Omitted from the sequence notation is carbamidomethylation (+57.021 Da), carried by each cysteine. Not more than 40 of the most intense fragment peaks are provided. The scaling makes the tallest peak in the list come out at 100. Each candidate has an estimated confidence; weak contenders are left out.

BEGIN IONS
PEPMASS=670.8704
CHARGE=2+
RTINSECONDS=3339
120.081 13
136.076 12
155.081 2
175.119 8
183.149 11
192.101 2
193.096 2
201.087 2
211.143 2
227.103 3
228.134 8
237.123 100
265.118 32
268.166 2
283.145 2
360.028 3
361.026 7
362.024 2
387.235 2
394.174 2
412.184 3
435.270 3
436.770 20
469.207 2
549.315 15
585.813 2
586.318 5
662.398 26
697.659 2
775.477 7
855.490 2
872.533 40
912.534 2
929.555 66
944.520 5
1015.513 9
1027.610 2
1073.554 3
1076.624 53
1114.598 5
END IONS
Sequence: TYFGPILNFLR, 99%
Modifications: none; Molecular formula: C66H97N15O15; Theoretical neutral mass: 1339.7289 Da; Share of listed intensity explained: 88%; Backbone bonds with an ion: 8 of 10; Protein: BTB/POZ domain-containing protein KCTD17 (KCTD17, Q8N5Z5); Protein positions: 76-86; Organism: Homo sapiens; Neutral mass: 1339.726 Da; Stretches of unproven order: T1-Y2, F9-L10
Ion assignments: y1 +R = 175.12, y3 +FL = 435.27, y4 +N = 549.32, y5 +L = 662.40, y6 +I = 775.48, y7 +P = 872.53, y7++ = 436.77, y8 +G = 929.56, y9 +F = 1076.62, b2 +TY = 265.12, b3 +F = 412.18, b4 +G = 469.21, y8-NH3 = 912.53, b3-H2O = 394.17, a2 = 237.12, int. GP = 155.08, int. PI-CO = 183.15, int. PI = 211.14, int. LN = 228.13, int. GPI = 268.17, imm. F = 120.08, imm. Y = 136.08

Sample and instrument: The sample under study is from Homo sapiens. The fragments were produced by HCD.